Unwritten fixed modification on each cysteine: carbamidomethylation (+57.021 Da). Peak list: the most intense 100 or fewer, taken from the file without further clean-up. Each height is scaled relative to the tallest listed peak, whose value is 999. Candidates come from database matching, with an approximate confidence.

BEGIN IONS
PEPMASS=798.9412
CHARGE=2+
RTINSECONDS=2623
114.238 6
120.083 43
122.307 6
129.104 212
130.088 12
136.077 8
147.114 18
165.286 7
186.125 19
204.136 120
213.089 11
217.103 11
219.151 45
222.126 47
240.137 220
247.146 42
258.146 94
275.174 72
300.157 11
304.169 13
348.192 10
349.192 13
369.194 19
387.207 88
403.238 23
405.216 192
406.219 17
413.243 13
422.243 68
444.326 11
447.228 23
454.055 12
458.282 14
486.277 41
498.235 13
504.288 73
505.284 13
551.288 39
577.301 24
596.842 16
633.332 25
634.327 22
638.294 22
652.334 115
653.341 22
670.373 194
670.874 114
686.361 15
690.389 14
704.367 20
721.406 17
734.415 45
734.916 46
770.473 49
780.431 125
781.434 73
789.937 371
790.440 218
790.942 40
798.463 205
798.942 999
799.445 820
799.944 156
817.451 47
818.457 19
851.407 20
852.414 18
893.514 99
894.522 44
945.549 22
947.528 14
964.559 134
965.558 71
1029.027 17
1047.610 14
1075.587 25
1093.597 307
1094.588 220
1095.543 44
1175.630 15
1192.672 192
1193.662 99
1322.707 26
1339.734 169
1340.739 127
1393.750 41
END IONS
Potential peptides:
  EKFVEALKTEFAGK [99%]
Formula: C74H117N17O22
Calculated monoisotopic mass: 1595.8559 Da
Precursor error: +7.5 ppm
Bonds covered: 13 of 13
Protein match: Phosphomannomutase 1 (PMM1, Q92871)
Residues: 164-177
Organism: Homo sapiens
Order taken from the database: none
Fragment assignments: 120.08 Imm-F; 129.10 y(1)-H2O; 130.09 y(1)-NH3; 147.11 y(1); 186.13 y(2)-H2O; 204.14 y(2); 219.15 int FV-CO; 240.14 b(2)-H2O; 247.15 int FV; 258.15 b(2); 275.17 y(3); 300.16 int VEA; 387.21 b(3)-H2O; 405.22 b(3); 406.22 b(3) 13C; 413.24 int VEAL; 422.24 y(4); 447.23 int FVEA; 486.28 b(4)-H2O; 504.29 b(4); 551.29 y(5); 596.84 y(11)^2+; 633.33 b(5); 634.33 y(6)-H2O; 652.33 y(6); 653.34 y(6) 13C; 670.37 y(12)^2+; 670.87 y(12)^2+ 13C; 686.36 b(6)-H2O; 704.37 b(6); 734.42 y(13)^2+; 734.92 y(13)^2+ 13C; 780.43 y(7); 781.43 y(7) 13C; 789.94 prec-H2O^2+; 790.44 prec-H2O^2+ 13C; 790.94 prec-H2O^2+ 13C2; 798.94 prec^2+; 799.45 prec^2+ 13C; 799.94 prec^2+ 13C2; 817.45 b(7); 818.46 b(7) 13C; 893.51 y(8); 894.52 y(8) 13C; 945.55 b(8); 947.53 y(9)-NH3; 964.56 y(9); 965.56 y(9) 13C; 1075.59 y(10)-H2O; 1093.60 y(10); 1175.63 b(10); 1192.67 y(11); 1322.71 b(11); 1339.73 y(12); 1340.74 y(12) 13C; 1393.75 b(12)

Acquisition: The biological source of the sample is Homo sapiens. The digest was prepared with trypsin. Precursor fragmentation: HCD.